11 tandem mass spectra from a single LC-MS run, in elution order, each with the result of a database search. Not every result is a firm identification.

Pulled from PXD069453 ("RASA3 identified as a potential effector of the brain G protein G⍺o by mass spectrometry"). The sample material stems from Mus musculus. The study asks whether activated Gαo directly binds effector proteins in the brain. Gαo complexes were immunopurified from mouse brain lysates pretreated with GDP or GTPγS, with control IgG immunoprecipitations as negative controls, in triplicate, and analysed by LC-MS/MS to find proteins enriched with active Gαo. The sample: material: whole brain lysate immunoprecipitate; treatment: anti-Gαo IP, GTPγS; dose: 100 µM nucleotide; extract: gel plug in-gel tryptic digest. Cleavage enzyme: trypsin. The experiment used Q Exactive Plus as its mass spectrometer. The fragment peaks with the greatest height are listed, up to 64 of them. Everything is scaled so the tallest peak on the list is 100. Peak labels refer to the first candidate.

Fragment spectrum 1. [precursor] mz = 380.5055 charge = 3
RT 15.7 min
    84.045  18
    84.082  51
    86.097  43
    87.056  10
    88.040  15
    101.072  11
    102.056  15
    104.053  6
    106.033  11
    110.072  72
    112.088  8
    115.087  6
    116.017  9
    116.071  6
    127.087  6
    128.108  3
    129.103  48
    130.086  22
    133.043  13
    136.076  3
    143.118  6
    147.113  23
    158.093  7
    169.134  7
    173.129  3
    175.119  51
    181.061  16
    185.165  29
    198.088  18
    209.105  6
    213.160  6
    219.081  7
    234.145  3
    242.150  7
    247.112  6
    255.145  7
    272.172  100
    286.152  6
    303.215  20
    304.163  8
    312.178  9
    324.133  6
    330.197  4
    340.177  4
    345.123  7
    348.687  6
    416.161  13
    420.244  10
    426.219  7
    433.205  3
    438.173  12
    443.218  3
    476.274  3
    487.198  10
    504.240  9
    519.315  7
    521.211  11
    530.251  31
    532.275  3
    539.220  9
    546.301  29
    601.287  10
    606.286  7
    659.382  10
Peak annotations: 175.119 is y1 +R, 312.178 is y2 +H, 443.218 is y3 +M, 530.251 is y4 +S, 601.287 is y5 +A, 209.105 is b2 +HA, 324.133 is b3 +N(deam), 438.173 is b4 +N, 539.220 is b5 +T, 158.093 is y1-NH3, 521.211 is b5-H2O, 87.056 is imm N, 104.053 is imm M, 110.072 is imm H, 112.088 is imm R-NH3
Candidates:
- HAN(deam)NTASMHR (0.80)
- HANN(deam)TASMHR (0.15)
The fragments leave the site open.

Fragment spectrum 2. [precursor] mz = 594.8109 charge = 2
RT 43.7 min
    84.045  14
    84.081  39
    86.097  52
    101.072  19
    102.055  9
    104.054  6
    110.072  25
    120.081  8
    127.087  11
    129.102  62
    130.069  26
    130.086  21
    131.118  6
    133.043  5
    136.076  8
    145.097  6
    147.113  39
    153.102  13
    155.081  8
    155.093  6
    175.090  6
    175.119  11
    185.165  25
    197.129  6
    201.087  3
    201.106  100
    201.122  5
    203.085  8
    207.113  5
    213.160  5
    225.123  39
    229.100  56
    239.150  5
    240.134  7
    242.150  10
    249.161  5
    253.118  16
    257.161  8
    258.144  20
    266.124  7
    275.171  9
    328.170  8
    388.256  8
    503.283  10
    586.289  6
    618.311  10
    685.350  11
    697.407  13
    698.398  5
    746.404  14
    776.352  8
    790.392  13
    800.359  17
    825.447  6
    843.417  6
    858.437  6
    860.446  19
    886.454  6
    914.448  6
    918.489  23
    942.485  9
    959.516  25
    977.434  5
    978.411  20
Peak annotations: 147.113 is y1 +K, 275.171 is y2 +Q, 388.256 is y3 +L, 685.350 is y5 +C(cam)H, 503.283 is b4, 800.359 is b6 +C(cam)H, 129.102 is y1-H2O, 130.086 is y1-NH3, 257.161 is y2-H2O, 258.144 is y2-NH3, 84.045 is imm Q-NH3, 84.081 is imm K-NH3, 86.097 is imm L/I, 101.072 is imm Q, 104.054 is imm M, 110.072 is imm H, 133.043 is imm C(cam)
Candidates:
- KMRSC(cam)HLQK picked at isotope +1 (0.98)
Cleavages seen: 4 of 8

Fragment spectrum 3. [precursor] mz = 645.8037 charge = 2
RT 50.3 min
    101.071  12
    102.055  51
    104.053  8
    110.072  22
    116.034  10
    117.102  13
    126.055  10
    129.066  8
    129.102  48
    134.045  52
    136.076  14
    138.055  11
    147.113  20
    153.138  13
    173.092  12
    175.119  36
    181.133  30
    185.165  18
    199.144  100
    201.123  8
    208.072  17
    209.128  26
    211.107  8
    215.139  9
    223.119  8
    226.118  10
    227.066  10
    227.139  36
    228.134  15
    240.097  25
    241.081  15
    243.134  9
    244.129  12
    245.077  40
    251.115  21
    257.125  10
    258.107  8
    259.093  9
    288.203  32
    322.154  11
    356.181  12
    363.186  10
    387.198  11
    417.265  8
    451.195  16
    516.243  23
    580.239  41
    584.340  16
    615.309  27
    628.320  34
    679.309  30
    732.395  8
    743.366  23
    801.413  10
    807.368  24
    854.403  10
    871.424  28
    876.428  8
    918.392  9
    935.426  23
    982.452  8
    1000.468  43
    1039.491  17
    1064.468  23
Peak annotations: 175.119 is y1 +R, 322.154 is y2 +M(ox), 451.195 is y3 +E, 580.239 is y4 +E, 679.309 is y5 +V, 807.368 is y6 +Q, 935.426 is y7 +Q, 1064.468 is y8 +E, 227.139 is b2 +(ac)-AL, 356.181 is b3 +E, 387.198 is y3-CH4SO, 516.243 is y4-CH4SO, 615.309 is y5-CH4SO, 743.366 is y6-CH4SO, 871.424 is y7-CH4SO, 918.392 is y7-NH3, 1000.468 is y8-CH4SO, 209.128 is b2-H2O, 199.144 is a2, 101.071 is imm Q, 102.055 is imm E, 104.053 is imm M
Candidates:
- (ac)-ALEQQVEEM(ox)R (0.80)

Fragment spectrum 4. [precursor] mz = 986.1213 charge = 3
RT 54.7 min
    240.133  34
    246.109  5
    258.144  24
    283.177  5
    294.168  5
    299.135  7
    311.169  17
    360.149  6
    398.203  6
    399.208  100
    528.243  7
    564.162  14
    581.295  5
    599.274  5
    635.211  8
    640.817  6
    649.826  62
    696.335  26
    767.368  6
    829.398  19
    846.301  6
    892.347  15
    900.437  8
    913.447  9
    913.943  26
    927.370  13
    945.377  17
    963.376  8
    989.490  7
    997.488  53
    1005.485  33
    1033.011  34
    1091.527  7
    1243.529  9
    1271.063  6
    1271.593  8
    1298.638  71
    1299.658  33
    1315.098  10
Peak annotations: 399.208 is y3 +SHR, 1005.485 is y9, 581.295 is y10++ +R, 1298.638 is y11 +H, 649.826 is y11++, 829.398 is y14++ +PFN(deam), 913.447 is y16++ +PA, 997.488 is y18++ +PA, 1033.011 is y19++ +A, 1271.063 is y24++, 258.144 is b3 +VAS, 892.347 is b10, 963.376 is b11 +A, 294.168 is y2-H2O, 640.817 is y11-H2O++, 240.133 is b3-H2O, 311.169 is b4-H2O, 398.203 is b5-H2O, 599.274 is b8-H2O, 945.377 is b11-H2O, 246.109 is SAS internal, 528.243 is PAPFN(deam) internal
Candidates:
- VASASGGSC(cam)DAPAPAPFN(deam)HRPGSHLDSHR (0.90)
Precursor error: -0.3 ppm; Cleavages seen: 10 of 28

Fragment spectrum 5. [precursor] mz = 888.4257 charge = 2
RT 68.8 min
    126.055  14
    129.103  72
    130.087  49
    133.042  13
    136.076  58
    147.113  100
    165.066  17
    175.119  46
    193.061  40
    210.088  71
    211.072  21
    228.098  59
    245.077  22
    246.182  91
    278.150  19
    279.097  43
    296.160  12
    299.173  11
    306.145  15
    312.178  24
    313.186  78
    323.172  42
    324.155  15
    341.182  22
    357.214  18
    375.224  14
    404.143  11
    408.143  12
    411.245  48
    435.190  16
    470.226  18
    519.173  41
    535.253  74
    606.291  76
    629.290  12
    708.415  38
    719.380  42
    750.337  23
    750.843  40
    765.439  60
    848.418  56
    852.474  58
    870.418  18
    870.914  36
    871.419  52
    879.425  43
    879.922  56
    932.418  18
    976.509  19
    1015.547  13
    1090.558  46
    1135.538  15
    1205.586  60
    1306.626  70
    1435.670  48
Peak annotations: no ion series assigned
Candidates: no peptide assigned

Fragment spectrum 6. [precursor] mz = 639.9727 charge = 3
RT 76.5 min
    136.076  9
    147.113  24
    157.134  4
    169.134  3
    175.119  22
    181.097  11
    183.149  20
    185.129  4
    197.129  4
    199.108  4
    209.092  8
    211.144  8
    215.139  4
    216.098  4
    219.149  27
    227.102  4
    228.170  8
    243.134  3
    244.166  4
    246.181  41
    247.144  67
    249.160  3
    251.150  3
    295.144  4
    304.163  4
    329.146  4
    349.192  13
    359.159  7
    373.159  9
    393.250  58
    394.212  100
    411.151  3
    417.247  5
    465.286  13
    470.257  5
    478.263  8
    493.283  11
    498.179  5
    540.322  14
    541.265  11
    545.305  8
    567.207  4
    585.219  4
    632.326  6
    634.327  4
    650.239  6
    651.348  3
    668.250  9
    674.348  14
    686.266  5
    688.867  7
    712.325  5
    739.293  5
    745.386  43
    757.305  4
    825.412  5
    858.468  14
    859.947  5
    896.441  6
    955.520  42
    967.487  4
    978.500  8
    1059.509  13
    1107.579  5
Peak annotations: 175.119 is y1 +R, 304.163 is y2 +E, 417.247 is y3 +I, 545.305 is y4 +Q, 674.348 is y5 +E, 745.386 is y6 +A, 858.468 is y7 +I, 955.520 is y8 +P, 478.263 is y8++, 227.102 is b2 +(ac)-SP, 209.092 is b2-H2O, 411.151 is b4-H2O, 498.179 is b5-H2O, 585.219 is b6-H2O, 686.266 is b7-H2O, 757.305 is b8-H2O, 199.108 is a2, 329.146 is AEQ internal
Candidates:
- (ac)-SPSDSSTASTPIAEQIER (0.90)
Precursor error: -0.0 ppm; Cleavages seen: 9 of 17

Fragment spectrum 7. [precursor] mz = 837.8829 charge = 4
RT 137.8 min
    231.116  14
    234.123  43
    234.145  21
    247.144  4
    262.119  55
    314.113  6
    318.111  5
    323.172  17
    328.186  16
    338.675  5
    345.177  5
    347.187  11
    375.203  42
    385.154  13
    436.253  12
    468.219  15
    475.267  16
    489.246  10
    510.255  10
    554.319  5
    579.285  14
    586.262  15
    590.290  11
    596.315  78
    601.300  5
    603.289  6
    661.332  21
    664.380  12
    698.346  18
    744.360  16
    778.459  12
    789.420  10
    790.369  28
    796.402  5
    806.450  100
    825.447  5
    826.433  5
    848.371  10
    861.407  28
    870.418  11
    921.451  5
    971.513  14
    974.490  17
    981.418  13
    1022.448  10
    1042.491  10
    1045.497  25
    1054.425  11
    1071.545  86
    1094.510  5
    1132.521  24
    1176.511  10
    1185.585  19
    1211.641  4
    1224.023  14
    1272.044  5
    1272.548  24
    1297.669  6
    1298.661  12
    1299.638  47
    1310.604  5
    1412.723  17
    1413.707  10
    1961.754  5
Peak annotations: 234.145 is y2 +SK, 510.255 is y4 +FE, 744.360 is y6 +SF, 1022.448 is y8 +YD, 1054.425 is y17++, 1272.044 is y21++, 848.371 is y21+++, 596.315 is b6, 347.187 is b7++ +P, 806.450 is b8 +L, 345.177 is y3-H2O, 579.285 is b6-NH3, 338.675 is b7-NH3++, 789.420 is b8-NH3, 778.459 is a8, 323.172 is PPQ internal, 436.253 is LPPQ internal, 468.219 is PAQGN internal, 601.300 is PQIFN(deam) internal, 698.346 is PPQIFN(deam) internal
Candidates:
- KPAQGNPLPPQIFN(deam)GDRYC(cam)GDYDSFFESK (0.40)

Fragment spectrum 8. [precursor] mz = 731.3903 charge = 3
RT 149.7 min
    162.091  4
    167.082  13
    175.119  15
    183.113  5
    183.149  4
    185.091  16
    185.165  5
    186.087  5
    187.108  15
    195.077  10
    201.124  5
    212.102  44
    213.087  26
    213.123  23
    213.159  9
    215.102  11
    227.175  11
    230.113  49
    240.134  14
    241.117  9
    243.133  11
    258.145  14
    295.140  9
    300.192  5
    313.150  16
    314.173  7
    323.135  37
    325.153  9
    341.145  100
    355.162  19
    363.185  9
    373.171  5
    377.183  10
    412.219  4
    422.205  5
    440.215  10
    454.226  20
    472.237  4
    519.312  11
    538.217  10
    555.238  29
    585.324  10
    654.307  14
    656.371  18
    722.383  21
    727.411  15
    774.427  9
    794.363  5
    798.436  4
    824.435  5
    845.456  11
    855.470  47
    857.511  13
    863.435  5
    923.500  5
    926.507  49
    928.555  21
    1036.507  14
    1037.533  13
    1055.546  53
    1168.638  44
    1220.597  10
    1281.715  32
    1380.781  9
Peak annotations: 519.312 is y5, 656.371 is y6 +H, 727.411 is y7 +A, 798.436 is y8 +A, 855.470 is y9 +G, 926.507 is y10 +A, 1055.546 is y11 +E, 1168.638 is y12 +L, 1281.715 is y13 +L, 1380.781 is y14 +V, 213.087 is b2 +(+26)-EG, 341.145 is b3 +Q, 440.215 is b4 +V, 555.238 is b5 +D, 654.307 is b6 +V, 1037.533 is y11-H2O, 195.077 is b2-H2O, 323.135 is b3-H2O, 422.205 is b4-H2O, 538.217 is b5-NH3, 794.363 is b8-H2O, 185.091 is a2, 313.150 is a3, 412.219 is a4, 183.113 is SL-H2O internal, 185.165 is VL-CO internal, 186.087 is GQ internal, 187.108 is SV internal, 201.124 is SL internal, 213.159 is VL internal, 215.102 is VD internal, 227.175 is LL internal, 240.134 is VAS-H2O internal, 243.133 is LE internal, 258.145 is VAS internal, 300.192 is SVL internal, 314.173 is VDV internal, 373.171 is DVAS internal
Candidates:
- (+26)-EGQVDVASVLLEAGAAHSLATK (0.85)
Precursor error: +0.3 ppm; Cleavages seen: 15 of 21

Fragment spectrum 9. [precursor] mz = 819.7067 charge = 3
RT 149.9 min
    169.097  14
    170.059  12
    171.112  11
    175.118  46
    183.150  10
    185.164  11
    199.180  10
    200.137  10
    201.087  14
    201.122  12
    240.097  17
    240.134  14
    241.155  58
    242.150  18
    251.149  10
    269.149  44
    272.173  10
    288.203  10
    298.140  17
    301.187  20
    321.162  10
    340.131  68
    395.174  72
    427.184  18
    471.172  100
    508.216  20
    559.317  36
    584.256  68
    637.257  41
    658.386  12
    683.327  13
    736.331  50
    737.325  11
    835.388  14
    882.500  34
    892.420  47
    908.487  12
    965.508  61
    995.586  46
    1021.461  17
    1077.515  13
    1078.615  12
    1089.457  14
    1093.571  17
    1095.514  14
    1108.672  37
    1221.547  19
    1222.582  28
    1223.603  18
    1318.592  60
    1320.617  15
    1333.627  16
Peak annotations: 508.216 is y4, 637.257 is y5 +E, 736.331 is y6 +V, 835.388 is y7 +V, 892.420 is y8 +G, 1021.461 is y9 +E, 1221.547 is y11 +AE, 1318.592 is y12 +P, 340.131 is b3 +C(pyrocam)PV, 471.172 is b4 +M, 584.256 is b5 +L, 683.327 is b6 +V, 240.134 is APA internal, 298.140 is PAE internal, 427.184 is PAEE internal
Candidates:
- C(pyrocam)PVMLVVGDNAPAEEGVVEC(cam)NSK (0.70)

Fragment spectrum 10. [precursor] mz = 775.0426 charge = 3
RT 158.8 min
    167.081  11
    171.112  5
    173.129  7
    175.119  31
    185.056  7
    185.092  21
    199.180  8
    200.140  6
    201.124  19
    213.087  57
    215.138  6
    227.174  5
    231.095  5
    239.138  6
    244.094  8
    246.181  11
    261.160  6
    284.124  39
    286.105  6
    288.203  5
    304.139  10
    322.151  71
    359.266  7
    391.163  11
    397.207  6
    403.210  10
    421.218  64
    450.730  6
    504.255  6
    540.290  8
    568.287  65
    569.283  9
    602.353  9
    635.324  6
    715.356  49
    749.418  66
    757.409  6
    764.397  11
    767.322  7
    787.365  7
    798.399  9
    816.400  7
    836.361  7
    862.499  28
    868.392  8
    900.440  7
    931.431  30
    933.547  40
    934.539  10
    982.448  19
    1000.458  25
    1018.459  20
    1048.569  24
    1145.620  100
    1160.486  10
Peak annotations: 246.181 is y2 +VK, 359.266 is y3 +L, 602.353 is y5 +NE, 749.418 is y6 +F, 862.499 is y7 +L, 933.547 is y8 +A, 1048.569 is y9 +D, 1145.620 is y10 +P, 185.092 is b2 +(ac)-AA, 322.151 is b3 +H, 421.218 is b4 +V, 568.287 is b5 +F, 715.356 is b6 +F, 816.400 is b7 +T, 931.431 is b8 +D, 1018.459 is b9 +S, 167.081 is b2-H2O, 304.139 is b3-H2O, 403.210 is b4-H2O, 798.399 is b7-H2O, 1000.458 is b9-H2O, 1160.486 is b10-H2O, 540.290 is a5, 213.087 is PD internal, 244.094 is NE internal, 261.160 is LF internal, 284.124 is PDA internal, 391.163 is FNE internal, 397.207 is PDAL internal
Candidates:
- (ac)-AAHVFFTDSC(cam)PDALFNELVK (0.90)
Precursor error: +3.0 ppm; Cleavages seen: 16 of 19

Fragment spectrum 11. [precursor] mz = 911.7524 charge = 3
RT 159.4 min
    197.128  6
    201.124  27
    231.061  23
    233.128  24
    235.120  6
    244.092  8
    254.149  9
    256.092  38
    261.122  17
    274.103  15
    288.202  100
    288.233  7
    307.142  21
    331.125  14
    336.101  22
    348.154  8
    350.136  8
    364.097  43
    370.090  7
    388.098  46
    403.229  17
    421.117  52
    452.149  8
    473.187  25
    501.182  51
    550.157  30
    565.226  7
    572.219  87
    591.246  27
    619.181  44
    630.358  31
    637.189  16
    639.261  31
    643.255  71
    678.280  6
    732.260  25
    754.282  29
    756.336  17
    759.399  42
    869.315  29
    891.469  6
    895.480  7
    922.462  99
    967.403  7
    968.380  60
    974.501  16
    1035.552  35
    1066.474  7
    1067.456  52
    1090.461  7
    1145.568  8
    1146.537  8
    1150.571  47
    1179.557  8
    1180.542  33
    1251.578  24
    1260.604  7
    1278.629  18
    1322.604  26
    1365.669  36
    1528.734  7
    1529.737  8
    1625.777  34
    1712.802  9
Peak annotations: 288.202 is y2 +LR, 403.229 is y3 +D, 630.358 is y5 +NL, 759.399 is y6 +E, 922.462 is y7 +Y, 1035.552 is y8 +I, 1150.571 is y9 +D, 1278.629 is y10 +Q, 1365.669 is y11 +S, 1528.734 is y12 +Y, 1625.777 is y13 +P, 1712.802 is y14 +S, 364.097 is b3 +C(pyrocam)GY, 421.117 is b4 +G, 550.157 is b5 +E, 637.189 is b6 +S, 1260.604 is y10-H2O, 619.181 is b6-H2O, 732.260 is b7-H2O, 1090.461 is b11-H2O, 336.101 is a3, 201.124 is SL internal, 233.128 is PY-CO internal, 244.092 is QD internal, 256.092 is GES-H2O internal, 261.122 is PY internal, 274.103 is GES internal, 331.125 is SQD internal, 348.154 is SPY internal, 350.136 is YGE internal, 1529.737 is y12 isotope
Candidates:
- C(pyrocam)GYGESLGTLSPYSQDIYENLDLR (0.70)